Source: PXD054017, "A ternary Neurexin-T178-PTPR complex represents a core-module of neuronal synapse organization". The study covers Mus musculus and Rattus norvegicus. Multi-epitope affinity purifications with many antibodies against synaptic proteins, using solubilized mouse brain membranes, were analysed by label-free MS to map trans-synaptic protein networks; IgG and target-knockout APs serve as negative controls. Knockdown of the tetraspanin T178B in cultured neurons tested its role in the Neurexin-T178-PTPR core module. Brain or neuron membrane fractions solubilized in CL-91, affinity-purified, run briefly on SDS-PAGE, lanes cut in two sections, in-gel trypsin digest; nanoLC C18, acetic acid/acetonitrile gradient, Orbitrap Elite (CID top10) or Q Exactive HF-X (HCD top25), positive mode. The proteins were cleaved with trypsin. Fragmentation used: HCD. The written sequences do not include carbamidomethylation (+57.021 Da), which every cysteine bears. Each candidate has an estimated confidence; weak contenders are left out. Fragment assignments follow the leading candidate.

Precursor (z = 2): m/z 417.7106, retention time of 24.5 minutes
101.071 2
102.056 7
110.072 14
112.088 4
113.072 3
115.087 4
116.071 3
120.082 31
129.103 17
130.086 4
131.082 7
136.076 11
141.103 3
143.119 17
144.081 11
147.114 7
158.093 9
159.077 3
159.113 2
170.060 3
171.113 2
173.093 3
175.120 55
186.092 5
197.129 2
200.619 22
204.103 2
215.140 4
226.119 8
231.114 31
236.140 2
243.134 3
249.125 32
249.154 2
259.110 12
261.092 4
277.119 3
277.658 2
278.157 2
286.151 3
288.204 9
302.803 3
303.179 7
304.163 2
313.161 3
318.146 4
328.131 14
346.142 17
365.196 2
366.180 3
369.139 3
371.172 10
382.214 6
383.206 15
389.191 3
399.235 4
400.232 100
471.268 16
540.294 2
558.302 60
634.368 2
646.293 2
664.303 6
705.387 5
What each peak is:
  175.12 y(1)
  303.18 y(2)
  400.23 y(3)
  471.27 y(4)
  236.14 y(4) 2+
  558.30 y(5)
  277.12 b(2)
  158.09 y(1)-NH3
  286.15 y(2)-NH3
  383.21 y(3)-NH3
  540.29 y(5)-H2O
  259.11 b(2)-H2O
  346.14 b(3)-H2O
  102.06 a(1)
  249.13 a(2)
  131.08 internal-SA-CO
  159.08 internal-SA
  226.12 internal-PQ
  101.07 immonium Q
  112.09 immonium R-NH3
  120.08 immonium F
Hits:
  EFSAPQR 99%
PTMs: none; Formula: C36H55N11O12; Calculated monoisotopic mass: 833.4032 Da; Error: +4.2 ppm; Matched intensity: 60%; Backbone bonds with an ion: 5 of 6; Observed mass: 833.407 Da; Order not fixed by the main ion series: E1-F2